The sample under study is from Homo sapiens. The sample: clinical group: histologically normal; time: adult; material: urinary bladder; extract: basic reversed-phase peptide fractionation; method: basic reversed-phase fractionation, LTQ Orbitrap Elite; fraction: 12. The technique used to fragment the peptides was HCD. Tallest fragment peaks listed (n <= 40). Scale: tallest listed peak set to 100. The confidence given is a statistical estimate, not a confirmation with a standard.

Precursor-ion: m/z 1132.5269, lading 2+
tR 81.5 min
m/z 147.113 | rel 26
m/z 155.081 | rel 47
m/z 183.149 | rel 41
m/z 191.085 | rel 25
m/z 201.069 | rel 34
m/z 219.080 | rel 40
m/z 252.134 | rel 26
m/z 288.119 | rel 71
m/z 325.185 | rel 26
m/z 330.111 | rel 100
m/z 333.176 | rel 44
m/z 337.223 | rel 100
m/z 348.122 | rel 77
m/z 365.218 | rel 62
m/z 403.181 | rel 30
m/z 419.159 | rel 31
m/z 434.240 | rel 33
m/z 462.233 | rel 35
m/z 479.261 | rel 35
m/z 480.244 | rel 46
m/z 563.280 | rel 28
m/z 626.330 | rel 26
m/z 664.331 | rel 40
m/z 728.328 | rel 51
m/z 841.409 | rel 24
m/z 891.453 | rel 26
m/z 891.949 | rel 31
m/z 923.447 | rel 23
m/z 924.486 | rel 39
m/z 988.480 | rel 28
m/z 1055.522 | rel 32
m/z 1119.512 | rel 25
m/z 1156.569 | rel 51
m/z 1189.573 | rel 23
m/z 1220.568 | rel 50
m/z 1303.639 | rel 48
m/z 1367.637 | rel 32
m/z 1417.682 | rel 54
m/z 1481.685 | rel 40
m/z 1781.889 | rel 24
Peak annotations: 147.113 y1 +K, 333.176 y3 +GE, 480.244 y4 +F, 728.328 y6 +TM(+15.99), 841.409 y7 +L, 988.480 y8 +F, 1119.512 y9 +M, 1220.568 y10 +T, 1367.637 y11 +F, 1481.685 y12 +N, 923.447 y16^2, 219.080 b2 +MS, 348.122 b3 +E, 419.159 b4 +A, 462.233 y4-18, 563.280 y5-64, 664.331 y6-64, 924.486 y8-64, 1055.522 y9-64, 1156.569 y10-64, 1303.639 y11-64, 1417.682 y12-64, 1781.889 y16-64, 891.453 y16-64^2, 201.069 b2-18, 330.111 b3-18, 191.085 a2, 155.081 internal PG, 252.134 internal PGP, 288.119 internal SEA, 325.185 internal PIN, 365.218 internal PGPI, 479.261 internal PGPIN, 626.330 internal PGPINF, 891.949 y16-64^2 isotope
Proposed sequence: MSEAPGPINFTMFLTM(+15.99)FGEK
Match confidence: very strong
Mods: oxidation on M16 | Formula: C102H154N22O30S3 | Calculated monoisotopic mass: 2263.0363 Da | Explained intensity: 86% | Bonds covered: 13 of 19 | Species: Homo sapiens